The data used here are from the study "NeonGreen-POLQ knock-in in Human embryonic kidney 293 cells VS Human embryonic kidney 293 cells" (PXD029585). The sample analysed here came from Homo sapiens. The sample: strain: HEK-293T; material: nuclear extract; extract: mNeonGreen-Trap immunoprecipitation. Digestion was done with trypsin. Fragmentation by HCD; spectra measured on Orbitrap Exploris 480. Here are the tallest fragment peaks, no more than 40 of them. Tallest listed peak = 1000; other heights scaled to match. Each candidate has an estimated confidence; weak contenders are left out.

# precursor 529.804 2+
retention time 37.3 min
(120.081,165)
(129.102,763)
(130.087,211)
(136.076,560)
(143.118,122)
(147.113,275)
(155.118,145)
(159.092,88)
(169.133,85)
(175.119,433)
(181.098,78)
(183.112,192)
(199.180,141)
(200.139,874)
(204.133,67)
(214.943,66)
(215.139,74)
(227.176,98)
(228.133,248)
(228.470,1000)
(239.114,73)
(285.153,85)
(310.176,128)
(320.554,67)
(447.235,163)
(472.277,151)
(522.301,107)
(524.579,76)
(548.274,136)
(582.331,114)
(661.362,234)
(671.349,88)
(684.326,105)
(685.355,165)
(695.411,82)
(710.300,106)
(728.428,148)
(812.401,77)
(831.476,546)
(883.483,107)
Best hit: NIGIITHYK (confidence 99%)
Calculated monoisotopic mass: 1057.5920 Da
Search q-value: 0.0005
From protein: Probable helicase senataxin (SETX, Q7Z333)
Stretches of unproven order: N1-I2
Marked peaks: 200.139 [a2], 129.102 [y1-H2O], 136.076 [Imm-Y], 831.476 [y7], 147.113 [y1], 228.133 [b2], 661.362 [y5], 130.087 [y1-NH3], 447.235 [y3], 199.180 [internal II-CO], 548.274 [y4], 310.176 [y2], 227.176 [internal II], 285.153 [b3], 215.139 [internal IT], 239.114 [internal TH]